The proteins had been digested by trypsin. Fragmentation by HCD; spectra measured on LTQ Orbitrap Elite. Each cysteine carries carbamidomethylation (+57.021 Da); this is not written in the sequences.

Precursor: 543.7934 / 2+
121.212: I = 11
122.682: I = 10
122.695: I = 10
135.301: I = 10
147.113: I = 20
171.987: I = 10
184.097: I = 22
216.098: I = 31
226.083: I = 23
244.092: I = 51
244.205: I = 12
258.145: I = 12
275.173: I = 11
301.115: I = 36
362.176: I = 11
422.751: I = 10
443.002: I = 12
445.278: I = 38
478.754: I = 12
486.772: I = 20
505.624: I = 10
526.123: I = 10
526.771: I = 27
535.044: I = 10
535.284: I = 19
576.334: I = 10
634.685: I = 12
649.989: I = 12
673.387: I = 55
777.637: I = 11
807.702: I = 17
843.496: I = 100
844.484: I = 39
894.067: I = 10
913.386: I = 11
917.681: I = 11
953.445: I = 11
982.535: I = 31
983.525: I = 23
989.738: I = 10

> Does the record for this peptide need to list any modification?
Yes. Modification entry: succinylation on K5.

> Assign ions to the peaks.
y1 = 147.113, y2 = 275.173, y4 = 445.278, y5 = 673.387, y7 = 843.496, y8++ = 486.772, b2 = 244.092, b3 = 301.115, y2-NH3 = 258.145, b2-H2O = 226.083, a2 = 216.098, precursor-NH3++ = 535.284

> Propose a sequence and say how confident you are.
* NEGIK[Succinyl]GLQK 99%

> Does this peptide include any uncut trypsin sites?
No site was missed.

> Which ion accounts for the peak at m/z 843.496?
m/z 843.496 is y7: the last 7 residues (GIKGLQK), charge 1+.